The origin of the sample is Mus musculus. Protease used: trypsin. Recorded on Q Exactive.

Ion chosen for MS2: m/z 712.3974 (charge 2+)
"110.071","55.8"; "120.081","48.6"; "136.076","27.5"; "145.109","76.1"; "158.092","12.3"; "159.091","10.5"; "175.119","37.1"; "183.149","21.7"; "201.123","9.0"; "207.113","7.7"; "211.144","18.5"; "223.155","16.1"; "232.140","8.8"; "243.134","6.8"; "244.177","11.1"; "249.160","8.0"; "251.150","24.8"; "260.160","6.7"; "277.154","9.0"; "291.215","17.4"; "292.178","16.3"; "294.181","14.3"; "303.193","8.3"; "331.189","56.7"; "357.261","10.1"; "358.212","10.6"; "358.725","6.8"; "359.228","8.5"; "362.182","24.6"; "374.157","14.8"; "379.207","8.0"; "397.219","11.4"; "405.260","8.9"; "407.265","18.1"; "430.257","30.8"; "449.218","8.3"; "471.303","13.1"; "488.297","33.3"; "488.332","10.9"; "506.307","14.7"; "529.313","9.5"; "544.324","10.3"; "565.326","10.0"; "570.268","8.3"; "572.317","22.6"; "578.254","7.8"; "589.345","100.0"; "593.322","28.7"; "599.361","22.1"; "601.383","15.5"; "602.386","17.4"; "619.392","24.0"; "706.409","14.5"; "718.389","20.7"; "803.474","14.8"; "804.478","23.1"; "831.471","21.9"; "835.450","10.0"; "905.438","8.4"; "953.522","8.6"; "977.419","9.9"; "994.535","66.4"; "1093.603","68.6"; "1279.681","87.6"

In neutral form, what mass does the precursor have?
Computed: 1422.780 Da. Method: (m/z − 1.00728) × 2.

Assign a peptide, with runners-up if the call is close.
[iTRAQ4plex]-WVYLEPIFGR
P(correct): 99%
Competing matches: none close

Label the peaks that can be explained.
imm. F = 120.081 | imm. Y = 136.076 | cleaved tag = 145.109 | y1-NH3 = 158.092 | imm. W = 159.091 | y1 = 175.119 | internal PI-CO = 183.149 | internal PI = 211.144 | y2 = 232.140 | internal LE = 243.134 | internal YL-CO = 249.160 | internal YL = 277.154 | a1 = 303.193 | b1 = 331.189 | internal PIF = 358.212 | y3-NH3 = 362.182 | y3 = 379.207 | b2 = 430.257 | a3 = 565.326 | y5-NH3 = 572.317 | y5 = 589.345 | b3 = 593.322 | b4 = 706.409 | y6 = 718.389 | y7 = 831.471 | b5 = 835.450 | y8 = 994.535 | y9 = 1093.603

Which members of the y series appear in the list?
y1, y2, y3, y5, y6, y7, y8 and y9.